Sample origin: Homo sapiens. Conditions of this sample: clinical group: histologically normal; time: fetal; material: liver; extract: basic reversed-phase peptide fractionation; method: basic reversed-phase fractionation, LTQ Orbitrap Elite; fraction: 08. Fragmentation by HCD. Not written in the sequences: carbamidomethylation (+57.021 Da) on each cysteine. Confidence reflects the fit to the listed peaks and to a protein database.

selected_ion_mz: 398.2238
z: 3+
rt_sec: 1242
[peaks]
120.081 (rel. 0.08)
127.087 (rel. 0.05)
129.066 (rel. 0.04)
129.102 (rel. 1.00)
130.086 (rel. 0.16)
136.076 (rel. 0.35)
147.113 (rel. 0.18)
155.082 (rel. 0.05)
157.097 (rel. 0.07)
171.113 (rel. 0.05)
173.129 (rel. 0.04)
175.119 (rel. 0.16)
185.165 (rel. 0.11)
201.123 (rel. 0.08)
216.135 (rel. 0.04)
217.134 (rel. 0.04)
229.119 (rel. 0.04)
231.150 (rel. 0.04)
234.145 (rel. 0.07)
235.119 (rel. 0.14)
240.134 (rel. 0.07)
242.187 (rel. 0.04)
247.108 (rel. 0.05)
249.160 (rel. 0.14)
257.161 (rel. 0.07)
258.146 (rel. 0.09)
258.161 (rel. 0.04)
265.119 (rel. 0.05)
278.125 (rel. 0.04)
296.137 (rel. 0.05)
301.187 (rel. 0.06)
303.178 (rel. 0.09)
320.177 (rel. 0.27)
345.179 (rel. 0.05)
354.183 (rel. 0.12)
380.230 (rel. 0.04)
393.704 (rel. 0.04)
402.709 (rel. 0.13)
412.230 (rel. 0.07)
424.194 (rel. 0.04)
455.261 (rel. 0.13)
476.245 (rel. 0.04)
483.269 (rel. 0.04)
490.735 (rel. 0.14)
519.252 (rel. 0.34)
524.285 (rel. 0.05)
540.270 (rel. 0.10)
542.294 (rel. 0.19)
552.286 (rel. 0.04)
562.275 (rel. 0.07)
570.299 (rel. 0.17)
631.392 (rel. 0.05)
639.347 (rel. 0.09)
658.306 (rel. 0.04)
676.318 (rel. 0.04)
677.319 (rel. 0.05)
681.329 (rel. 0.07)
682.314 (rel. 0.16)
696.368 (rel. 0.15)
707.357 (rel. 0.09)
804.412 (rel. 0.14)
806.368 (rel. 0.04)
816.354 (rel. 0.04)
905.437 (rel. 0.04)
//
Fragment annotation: imm. F at 120.081, y1-H2O at 129.102, y1-NH3 at 130.086, y1 at 147.113, b2 at 242.187, y2-H2O at 257.161, y2-NH3 at 258.146, internal HSA-H2O at 278.125, internal HSA at 296.137, b5-H2O²⁺ at 303.178, y6-H2O²⁺ at 345.179, y6²⁺ at 354.183, y7-H2O²⁺ at 393.704, y7²⁺ at 402.709, y3 at 412.230, internal SAHQ at 424.194, y8²⁺ at 476.245, y4 at 483.269, y5-H2O at 552.286, y5 at 570.299, internal PHSAHQ at 658.306, y6 at 707.357, y7 at 804.412
Putative peptide: LKFPHSAHQK
Assignment confidence: very high
Elemental formula: C55H85N17O13 | Share of listed intensity explained: 42% | Backbone bonds with an ion: 7 of 9 | Organism: Homo sapiens | Order taken from the database: L1-K2, H8-Q9